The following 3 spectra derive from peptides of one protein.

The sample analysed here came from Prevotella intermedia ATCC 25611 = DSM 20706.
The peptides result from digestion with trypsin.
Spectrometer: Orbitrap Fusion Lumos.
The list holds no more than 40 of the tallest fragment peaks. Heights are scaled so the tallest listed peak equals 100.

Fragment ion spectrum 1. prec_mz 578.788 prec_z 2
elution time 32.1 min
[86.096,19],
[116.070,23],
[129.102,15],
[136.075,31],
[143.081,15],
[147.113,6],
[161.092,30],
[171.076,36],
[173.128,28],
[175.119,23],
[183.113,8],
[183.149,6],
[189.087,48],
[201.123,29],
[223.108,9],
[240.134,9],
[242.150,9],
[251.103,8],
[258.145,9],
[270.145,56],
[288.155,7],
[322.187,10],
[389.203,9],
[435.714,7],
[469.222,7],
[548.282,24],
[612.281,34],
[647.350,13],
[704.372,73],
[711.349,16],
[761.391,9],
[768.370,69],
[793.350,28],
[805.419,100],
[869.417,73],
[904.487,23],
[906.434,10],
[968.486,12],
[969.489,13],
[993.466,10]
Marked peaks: y1 +R (175.119); y2 +F (322.187); y3 +M(ox) (469.222); y4 +E(me) (612.281); y5 +V (711.349); y6 +G (768.370); y7 +T (869.417); y8 +V (968.486); b2 +ST (189.087); b3 +V (288.155); b4 +T (389.203); y4-CH4SO (548.282); y5-CH4SO (647.350); y6-CH4SO (704.372); y7-CH4SO (805.419); y8-CH4SO (904.487); b2-H2O (171.076); b3-H2O (270.145); a2 (161.092); int. TV-CO (173.128); int. TV-H2O (183.113); int. TV (201.123); int. VTG-H2O (240.134); int. VTG (258.145); y8 isotope (969.489)
Call: STVTGVE(me)M(ox)FR, probability 90%

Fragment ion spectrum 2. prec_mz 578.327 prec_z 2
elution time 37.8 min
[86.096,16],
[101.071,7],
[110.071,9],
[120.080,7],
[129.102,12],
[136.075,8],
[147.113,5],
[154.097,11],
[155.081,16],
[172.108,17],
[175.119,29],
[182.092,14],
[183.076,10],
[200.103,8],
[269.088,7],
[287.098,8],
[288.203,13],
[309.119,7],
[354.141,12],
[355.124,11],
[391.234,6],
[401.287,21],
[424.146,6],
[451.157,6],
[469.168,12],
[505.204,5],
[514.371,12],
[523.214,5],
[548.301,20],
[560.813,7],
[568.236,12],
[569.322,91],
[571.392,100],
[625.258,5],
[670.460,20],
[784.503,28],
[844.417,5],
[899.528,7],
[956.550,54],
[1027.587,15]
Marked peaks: y1 +R (175.119); y2 +L (288.203); y3 +L (401.287); y4 +L (514.371); y5 +G (571.392); y6 +V (670.460); y7 +N (784.503); y8 +D (899.528); y9 +G (956.550); y10 +A (1027.587); b2 +QA (200.103); b2-H2O (182.092); b2-NH3 (183.076); b4-H2O (354.141); b4-NH3 (355.124); b5-NH3 (469.168); b6-NH3 (568.236); b7-NH3 (625.258); a1 (101.071); a2 (172.108); prec-H2O^2 (569.322); int. GDN (287.098); imm(L/I) (86.096)
Call: QAGDNVGLLLR, probability 99%

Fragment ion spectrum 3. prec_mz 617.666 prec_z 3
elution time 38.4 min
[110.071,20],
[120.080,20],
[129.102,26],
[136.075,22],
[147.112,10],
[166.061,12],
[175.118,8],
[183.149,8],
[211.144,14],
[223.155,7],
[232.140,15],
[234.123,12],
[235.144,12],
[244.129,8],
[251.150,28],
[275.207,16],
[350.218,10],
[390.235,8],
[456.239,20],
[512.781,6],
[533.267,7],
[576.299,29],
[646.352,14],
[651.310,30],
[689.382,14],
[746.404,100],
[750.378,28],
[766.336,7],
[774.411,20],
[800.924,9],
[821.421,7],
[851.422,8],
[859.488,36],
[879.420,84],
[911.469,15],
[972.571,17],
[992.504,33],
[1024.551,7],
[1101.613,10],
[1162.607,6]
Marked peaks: y1 +K (147.112); y2 +K (275.207); y3 +D (390.235); y5 +GE (576.299); y6 +L (689.382); y7 +G (746.404); y8 +L (859.488); y9 +L (972.571); y10 +E (1101.613); y15^2 (800.924); b2 +IH (251.150); b3 +V (350.218); b6 +GDE (651.310); b7 +V (750.378); b8 +E (879.420); b9 +L (992.504); b11 +LG (1162.607); y1-H2O (129.102); a2 (223.155); a8 (851.422); int. DK (244.129); imm(H) (110.071)
Call: IHVGDEVELLGLGEDKK, probability 99%

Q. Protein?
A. Elongation factor Tu (tuf, A0A2G9IHV0).

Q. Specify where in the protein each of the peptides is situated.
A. IHVGDEVELLGLGEDKK (238-254), STVTGVEMFR (255-264), QAGDNVGLLLR (271-281).

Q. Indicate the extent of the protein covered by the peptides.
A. Covered residues: 38/396 (10%).